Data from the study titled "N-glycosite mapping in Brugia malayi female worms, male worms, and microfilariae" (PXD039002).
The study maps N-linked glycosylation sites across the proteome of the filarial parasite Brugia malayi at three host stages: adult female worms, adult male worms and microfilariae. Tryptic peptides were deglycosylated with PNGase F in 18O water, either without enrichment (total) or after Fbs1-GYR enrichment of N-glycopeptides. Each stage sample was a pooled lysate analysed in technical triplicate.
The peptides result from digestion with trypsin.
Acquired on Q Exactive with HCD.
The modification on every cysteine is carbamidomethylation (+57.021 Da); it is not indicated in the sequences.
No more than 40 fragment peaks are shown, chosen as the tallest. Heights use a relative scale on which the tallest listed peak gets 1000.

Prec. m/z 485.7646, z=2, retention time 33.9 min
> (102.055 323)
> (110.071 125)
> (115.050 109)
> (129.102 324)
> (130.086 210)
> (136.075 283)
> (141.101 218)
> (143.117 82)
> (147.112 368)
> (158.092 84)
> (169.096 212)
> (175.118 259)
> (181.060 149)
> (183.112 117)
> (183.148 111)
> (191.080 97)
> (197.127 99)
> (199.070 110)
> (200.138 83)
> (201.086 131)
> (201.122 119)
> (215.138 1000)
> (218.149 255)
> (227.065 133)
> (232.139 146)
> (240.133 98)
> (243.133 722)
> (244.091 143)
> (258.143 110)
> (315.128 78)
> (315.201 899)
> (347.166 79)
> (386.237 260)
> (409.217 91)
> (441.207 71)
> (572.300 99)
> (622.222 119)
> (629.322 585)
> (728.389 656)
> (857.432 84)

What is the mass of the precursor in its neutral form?
Subtract 1.00728 from the m/z and multiply the result by 2: 969.515 Da.

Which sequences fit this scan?
LEVGGEAPAK
ID confidence: very strong

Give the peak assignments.
215.138 -> a2, 315.201 -> y3, 243.133 -> b2, 728.389 -> y8, 629.322 -> y7, 147.112 -> y1, 129.102 -> y1-18, 102.055 -> imm E, 386.237 -> y4, 218.149 -> y2, 141.101 -> internal AP-28, 169.096 -> internal AP, 130.086 -> y1-17, 244.091 -> internal GGE, 201.086 -> internal EA, 201.122 -> y2-17, 258.143 -> y5^2, 115.050 -> internal GG, 572.300 -> y6, 240.133 -> internal APA, 857.432 -> y9, 200.138 -> y2-18, 315.128 -> internal GGEA

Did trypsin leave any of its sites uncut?
No missed sites.

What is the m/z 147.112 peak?
It is y1 at m/z 147.112: the last residue (K), charge 1+.